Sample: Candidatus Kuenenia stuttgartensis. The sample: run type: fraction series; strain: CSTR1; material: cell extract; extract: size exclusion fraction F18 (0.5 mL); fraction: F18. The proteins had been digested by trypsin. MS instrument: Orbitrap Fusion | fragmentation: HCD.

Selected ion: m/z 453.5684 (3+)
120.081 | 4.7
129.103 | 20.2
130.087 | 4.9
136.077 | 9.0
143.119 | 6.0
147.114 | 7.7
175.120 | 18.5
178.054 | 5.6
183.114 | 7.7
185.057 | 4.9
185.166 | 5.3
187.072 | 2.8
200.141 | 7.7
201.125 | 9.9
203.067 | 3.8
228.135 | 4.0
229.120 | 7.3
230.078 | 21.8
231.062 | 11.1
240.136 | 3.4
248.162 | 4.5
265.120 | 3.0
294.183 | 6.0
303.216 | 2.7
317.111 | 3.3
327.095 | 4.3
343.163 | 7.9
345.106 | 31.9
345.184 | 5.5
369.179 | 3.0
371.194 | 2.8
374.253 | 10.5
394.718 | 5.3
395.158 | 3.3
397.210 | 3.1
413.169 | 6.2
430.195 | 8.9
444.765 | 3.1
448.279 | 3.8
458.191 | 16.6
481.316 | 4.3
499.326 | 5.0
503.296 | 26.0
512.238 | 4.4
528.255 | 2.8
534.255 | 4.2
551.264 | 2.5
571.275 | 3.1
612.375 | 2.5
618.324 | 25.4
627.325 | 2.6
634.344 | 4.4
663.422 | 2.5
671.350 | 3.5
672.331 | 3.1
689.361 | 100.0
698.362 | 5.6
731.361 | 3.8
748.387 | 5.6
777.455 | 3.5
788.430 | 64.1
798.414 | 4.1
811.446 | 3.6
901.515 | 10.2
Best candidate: IDDNLVADEAKR
Match probability: 0.99
Modifications: none
Elemental formula: C56H95N17O22
Error: -0.3 ppm
Matched intensity: 69%
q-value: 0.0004
Neutral mass: 1357.683 Da
Fragment ions:
175.120	y1+
187.072	internal AD
200.141	internal AK
201.125	a2+
203.067	internal DD-CO
228.135	internal NL
229.120	b2+
230.078	internal DN
231.062	internal DD
303.216	y2+
343.163	internal DNL
345.106	internal DDN
345.184	y6++
374.253	y3+
394.718	y7++
430.195	a4+
458.191	b4+
503.296	y4+
571.275	b5+
618.324	y5+
671.350	y6-H2O+
672.331	y6-NH3+
689.361	y6+
788.430	y7+
901.515	y8+
Probable second peptide in the scan: KVVATINGESITK [z=3] - y1+ 147.114, y2+ 248.162, y4+ 448.279, b5+ 499.326, y6+ 634.344, y7+ 748.387